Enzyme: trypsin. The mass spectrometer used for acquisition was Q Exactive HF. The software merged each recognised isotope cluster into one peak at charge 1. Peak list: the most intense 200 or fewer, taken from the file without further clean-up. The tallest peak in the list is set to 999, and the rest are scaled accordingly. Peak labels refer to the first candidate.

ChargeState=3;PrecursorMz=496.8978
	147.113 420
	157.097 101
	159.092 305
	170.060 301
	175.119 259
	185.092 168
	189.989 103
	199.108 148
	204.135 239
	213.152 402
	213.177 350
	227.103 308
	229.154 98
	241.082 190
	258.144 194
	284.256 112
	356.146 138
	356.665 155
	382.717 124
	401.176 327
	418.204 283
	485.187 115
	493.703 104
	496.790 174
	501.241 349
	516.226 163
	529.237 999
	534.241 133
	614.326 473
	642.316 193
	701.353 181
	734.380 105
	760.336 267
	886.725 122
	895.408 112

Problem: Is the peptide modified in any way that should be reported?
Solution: No, there is none to report.

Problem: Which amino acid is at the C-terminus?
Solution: K, lysine.

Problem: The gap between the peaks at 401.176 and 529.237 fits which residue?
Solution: The interval measures 128.061 and matches glutamine (Q), residue mass 128.059.

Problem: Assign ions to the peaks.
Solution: 147.113 is y1, 534.241 is y4, 760.336 is y6, 401.176 is b3, 529.237 is b4, 642.316 is b5, 258.144 is y2-H2O, 516.226 is y4-H2O, 356.665 is b6-NH3 2+, 501.241 is a4, 614.326 is a5, 356.146 is PEE internal, 485.187 is PEEE internal

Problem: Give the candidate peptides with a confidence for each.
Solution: RDEQLSPEEEEK - 99%

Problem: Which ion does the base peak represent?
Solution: The ion at m/z 529.237 is b4, corresponding to the first 4 residues (RDEQ), charge 1+.

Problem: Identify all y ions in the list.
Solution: y1, y4 and y6.

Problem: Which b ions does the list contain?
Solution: b3, b4 and b5.